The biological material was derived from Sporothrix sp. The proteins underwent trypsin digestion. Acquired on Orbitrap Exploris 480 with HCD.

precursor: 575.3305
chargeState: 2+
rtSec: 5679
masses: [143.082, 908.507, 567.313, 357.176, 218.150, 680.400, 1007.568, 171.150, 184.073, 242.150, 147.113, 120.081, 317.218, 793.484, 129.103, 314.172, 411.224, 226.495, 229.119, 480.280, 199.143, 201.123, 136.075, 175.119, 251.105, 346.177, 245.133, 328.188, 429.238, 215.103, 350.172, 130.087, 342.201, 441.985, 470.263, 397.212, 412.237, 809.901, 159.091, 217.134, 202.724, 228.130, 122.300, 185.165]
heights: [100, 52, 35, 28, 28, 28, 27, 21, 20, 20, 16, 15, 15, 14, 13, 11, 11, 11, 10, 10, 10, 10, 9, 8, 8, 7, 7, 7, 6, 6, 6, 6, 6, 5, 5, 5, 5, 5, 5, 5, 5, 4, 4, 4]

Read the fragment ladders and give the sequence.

Precursor m/z 575.3305, charge 2+, neutral mass 1148.646 Da.

Starting from water plus a proton (19.018), the y series reads from the C-terminus:
y1 147.113: +128.095 = K
y2 218.150: +71.037 = A
y3 317.218: +99.068 = V
y4 480.280: +163.062 = Y
y5 567.313: +87.033 = S
y6 680.400: +113.087 = L/I
y7 793.484: +113.084 = L/I
y8 908.507: +115.023 = D
y9 1007.568: +99.061 = V
Gap between the last y ion and the whole peptide (MH+): 142.09 = a mass that would fit A + A

b ladder (N-terminus first), start = proton (1.007):
b ion 143.082: +142.075 = a mass that would fit A + A
b ion 242.150: +99.068 = V
b ion 357.176: +115.026 = D
b ion 470.263: +113.087 = L/I

These singly charged ions give only part of the sequence: [gap 142.075]VDLLSYVAK. Read L as L or I.

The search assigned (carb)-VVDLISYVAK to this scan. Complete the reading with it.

(carb)-V accounts for the 142.075 gap (calc. 142.074).
Calculated mass 1148.644 Da; observed 1148.646 Da.

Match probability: 0.85
Peaks accounted for: y_1-H2O = 129.103; y_1-NH3 = 130.087; Imm-Y = 136.075; b_1 = 143.082; y_1 = 147.113; y_2-NH3 = 201.123; internal VD = 215.103; y_2 = 218.150; internal DL = 229.119; b_2 = 242.150; internal SY = 251.105; y_3 = 317.218; internal VDL = 328.188; internal DLI = 342.201; internal SYV = 350.172; b_3 = 357.176; b_4 = 470.263; y_4 = 480.280; y_5 = 567.313; y_6 = 680.400; y_7 = 793.484; y_8 = 908.507; y_9 = 1007.568